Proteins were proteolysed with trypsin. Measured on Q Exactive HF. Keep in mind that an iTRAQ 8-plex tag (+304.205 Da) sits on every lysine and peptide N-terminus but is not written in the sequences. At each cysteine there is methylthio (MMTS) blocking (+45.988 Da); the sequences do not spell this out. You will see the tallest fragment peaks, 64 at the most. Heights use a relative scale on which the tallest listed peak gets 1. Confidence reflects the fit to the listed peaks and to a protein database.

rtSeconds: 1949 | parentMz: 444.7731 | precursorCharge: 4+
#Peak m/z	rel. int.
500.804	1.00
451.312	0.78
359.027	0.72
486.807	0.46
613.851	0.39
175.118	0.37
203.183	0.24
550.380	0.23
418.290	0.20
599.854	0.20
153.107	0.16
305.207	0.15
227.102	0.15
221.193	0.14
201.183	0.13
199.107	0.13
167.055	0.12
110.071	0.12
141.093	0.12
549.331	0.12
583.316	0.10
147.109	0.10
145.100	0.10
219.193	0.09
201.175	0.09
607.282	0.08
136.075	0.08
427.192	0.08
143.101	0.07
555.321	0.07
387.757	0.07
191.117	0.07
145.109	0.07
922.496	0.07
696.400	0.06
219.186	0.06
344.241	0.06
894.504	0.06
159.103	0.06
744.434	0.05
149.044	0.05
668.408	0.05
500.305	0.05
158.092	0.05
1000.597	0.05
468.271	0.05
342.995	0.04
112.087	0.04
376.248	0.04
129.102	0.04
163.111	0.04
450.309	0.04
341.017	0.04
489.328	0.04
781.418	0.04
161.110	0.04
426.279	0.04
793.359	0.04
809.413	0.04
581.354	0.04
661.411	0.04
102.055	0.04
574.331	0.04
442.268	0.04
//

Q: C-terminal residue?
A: Lysine (K).

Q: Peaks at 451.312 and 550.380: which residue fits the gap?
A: It works out to 99.068, which fits valine (V) (residue mass 99.068).

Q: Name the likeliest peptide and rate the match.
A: IIRSPEPEVK (fairly high)

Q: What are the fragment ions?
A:
m/z 451.31: y1
m/z 550.38: y2
m/z 418.29: b1
m/z 344.24: b3(2+)
m/z 387.76: b4(2+)
m/z 1000.60: b6
m/z 500.80: b6(2+)
m/z 549.33: b7(2+)
m/z 613.85: b8(2+)
m/z 661.41: y3-H2O
m/z 102.06: imm E
m/z 112.09: imm R-NH3
m/z 305.21: whole tag

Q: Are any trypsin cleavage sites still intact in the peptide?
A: It contains 1, located after R3.

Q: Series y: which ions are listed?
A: y1 and y2.